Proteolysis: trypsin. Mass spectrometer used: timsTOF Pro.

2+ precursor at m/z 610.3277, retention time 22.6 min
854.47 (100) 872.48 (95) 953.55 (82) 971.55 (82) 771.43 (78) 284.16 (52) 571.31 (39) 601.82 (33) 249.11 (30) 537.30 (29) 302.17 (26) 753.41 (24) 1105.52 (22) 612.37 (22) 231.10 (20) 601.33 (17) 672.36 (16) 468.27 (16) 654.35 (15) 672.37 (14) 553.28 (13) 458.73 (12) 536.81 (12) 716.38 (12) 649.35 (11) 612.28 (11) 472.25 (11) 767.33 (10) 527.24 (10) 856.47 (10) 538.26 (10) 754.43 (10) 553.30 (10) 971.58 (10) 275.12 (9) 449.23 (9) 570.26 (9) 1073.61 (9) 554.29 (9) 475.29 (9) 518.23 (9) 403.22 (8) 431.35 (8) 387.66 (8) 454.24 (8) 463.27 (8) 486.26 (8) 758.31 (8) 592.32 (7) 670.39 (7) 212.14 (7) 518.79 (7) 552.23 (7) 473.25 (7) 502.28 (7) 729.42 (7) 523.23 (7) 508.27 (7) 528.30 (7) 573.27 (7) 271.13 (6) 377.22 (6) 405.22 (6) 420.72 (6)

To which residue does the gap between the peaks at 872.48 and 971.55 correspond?
The difference is 99.07, which corresponds to valine (V), residue mass 99.07.

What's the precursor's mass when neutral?
1218.641 Da, which is the difference m/z − 1.00728 multiplied by 2.

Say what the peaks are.
y_2 +TE (249.11) | y_4 +TV (449.23) | y_6 +TV (649.35) | b_4 (472.25) | b_5 +V (571.31) | b_6 +T (672.37) | b_7 +V (771.43) | b_8 +T (872.48) | b_9 +V (971.55) | y_2-18 (231.10) | b_4-18 (454.24) | b_5-18 (553.30) | b_5-17 (554.29) | b_6-18 (654.35) | b_7-18^2 (377.22) | b_8-18 (854.47) | b_9-18 (953.55) | b_10-17^2 (528.30) | parent-18^2 (601.33) | parent-17^2 (601.82)

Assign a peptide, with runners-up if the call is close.
  KNQTVTVTVTE, probability 99%

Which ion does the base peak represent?
The peak at m/z 854.47 comes from b_8-18, that is, the first 8 residues (KNQTVTVT), charge 1+ after loss of water.

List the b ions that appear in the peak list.
b4, b5, b6, b7, b8 and b9.

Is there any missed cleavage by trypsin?
The count is 1, after K1.

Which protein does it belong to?
30S ribosomal protein S1 (CCNA_03702, A0A0H3CCW5), residues 458 to 468.